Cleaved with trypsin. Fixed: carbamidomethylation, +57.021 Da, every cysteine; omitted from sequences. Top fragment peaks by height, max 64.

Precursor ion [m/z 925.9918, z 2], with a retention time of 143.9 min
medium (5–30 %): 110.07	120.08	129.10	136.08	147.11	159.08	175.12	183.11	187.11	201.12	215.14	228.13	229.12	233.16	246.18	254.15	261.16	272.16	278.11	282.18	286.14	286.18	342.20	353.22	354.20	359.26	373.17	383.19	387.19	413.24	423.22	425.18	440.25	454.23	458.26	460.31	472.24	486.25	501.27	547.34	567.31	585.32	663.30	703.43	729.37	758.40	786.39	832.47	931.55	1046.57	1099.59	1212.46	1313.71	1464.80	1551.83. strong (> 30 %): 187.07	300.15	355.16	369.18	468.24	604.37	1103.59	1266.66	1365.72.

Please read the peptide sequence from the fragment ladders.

For precursor m/z 925.9918 and charge 2+: neutral mass 1849.969 Da.

y series, read from the C-terminus, starting from water plus a proton (19.018):
y1 147.11: +128.09 = K
y2 246.18: +99.07 = V
y3 359.26: +113.08 = L/I
y4 460.31: +101.05 = T
y5 547.34: +87.03 = S
y6 604.37: +57.03 = G
y7 703.43: +99.06 = V
y8 832.47: +129.04 = E
y9 931.55: +99.08 = V
y10 1046.57: +115.02 = D
y11 1103.59: +57.02 = G
y12 1266.66: +163.07 = Y
y13 1365.72: +99.06 = V
y14 1464.80: +99.08 = V
y15 1551.83: +87.03 = S
Gap from the last y ion to MH+: 299.15 = perhaps L/I + W (order unknown)

b series, read from the N-terminus, starting from a proton (1.007):
b(n) 187.07: +186.06 = perhaps W, or A + D, or E + G (order unknown)
b(n) 300.15: +113.08 = L/I
b(n) 387.19: +87.04 = S
b(n) 486.25: +99.06 = V
b(n) 585.32: +99.07 = V

Reading, N- to C-terminus: <gap 186.06>LSVVYGDVEVGSTLVK (unresolved stretches are given as masses). Any L could be I.

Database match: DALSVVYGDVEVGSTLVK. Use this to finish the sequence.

- DA: calculated 186.064, observed 186.06
The whole peptide comes to 1849.967 Da, against 1849.969 measured.

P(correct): 99%
Marked peaks: 129.10 is y(1)-H2O, 136.08 is Y immonium, 147.11 is y(1), 159.08 is a(2), 183.11 is LS-H2O internal, 187.07 is b(2), 187.11 is SV internal, 201.12 is LS internal, 215.14 is TL internal, 229.12 is VE internal, 246.18 is y(2), 272.16 is a(3), 286.14 is EVG internal, 286.18 is SVV internal, 300.15 is b(3), 359.26 is y(3), 369.18 is b(4)-H2O, 373.17 is EVGS internal, 387.19 is b(4), 458.26 is a(5), 460.31 is y(4), 468.24 is b(5)-H2O, 486.25 is b(5), 547.34 is y(5), 567.31 is b(6)-H2O, 585.32 is b(6), 604.37 is y(6), 703.43 is y(7), 832.47 is y(8), 931.55 is y(9), 1046.57 is y(10), 1103.59 is y(11), 1266.66 is y(12), 1365.72 is y(13), 1464.80 is y(14), 1551.83 is y(15)